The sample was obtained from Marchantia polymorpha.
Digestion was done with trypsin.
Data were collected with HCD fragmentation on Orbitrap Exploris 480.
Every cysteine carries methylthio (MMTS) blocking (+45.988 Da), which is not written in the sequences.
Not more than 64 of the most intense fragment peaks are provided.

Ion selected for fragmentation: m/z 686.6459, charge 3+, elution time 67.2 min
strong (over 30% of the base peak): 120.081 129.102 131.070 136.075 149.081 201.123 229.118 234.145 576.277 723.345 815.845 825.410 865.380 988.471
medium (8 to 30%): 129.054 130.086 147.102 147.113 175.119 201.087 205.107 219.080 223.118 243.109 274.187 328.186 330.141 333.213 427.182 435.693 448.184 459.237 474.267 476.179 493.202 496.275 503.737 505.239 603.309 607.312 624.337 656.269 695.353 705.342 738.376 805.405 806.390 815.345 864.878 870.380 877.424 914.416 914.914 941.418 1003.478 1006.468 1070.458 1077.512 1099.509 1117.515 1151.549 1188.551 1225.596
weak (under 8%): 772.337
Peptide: KFNDAFM(+15.99)AEYSNQYVSK
ID confidence: very strong
Formula: C92H132N22O30S
Precursor error: -2.0 ppm
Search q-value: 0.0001
Source protein: Aminotransferase class I/classII large domain-containing protein (AXG93_4689s1670, A0A176WKI5)
Protein positions: 464-480
Organism: Marchantia polymorpha
Neutral mass: 2056.916 Da
Peak labels: 147.113 y1; 234.145 y2; 333.213 y3; 496.275 y4; 624.337 y5; 738.376 y6; 825.410 y7; 988.471 y8; 1117.515 y9; 1188.551 y10; 505.239 b4; 576.277 b5; 723.345 b6; 870.380 b7; 435.693 b7++; 941.418 b8; 1070.458 b9; 129.102 y1-H2O; 130.086 y1-NH3; 607.312 y5-NH3; 1099.509 y9-H2O; 427.182 b7-NH3++; 877.424 b8-CH4SO; 1006.468 b9-CH4SO; 695.353 a6; 201.087 internal AE; 219.080 internal M(+15.99)A; 243.109 internal NQ; 330.141 internal SNQ; 448.184 internal FNDA; 493.202 internal YSNQ; 120.081 immonium F; 136.075 immonium Y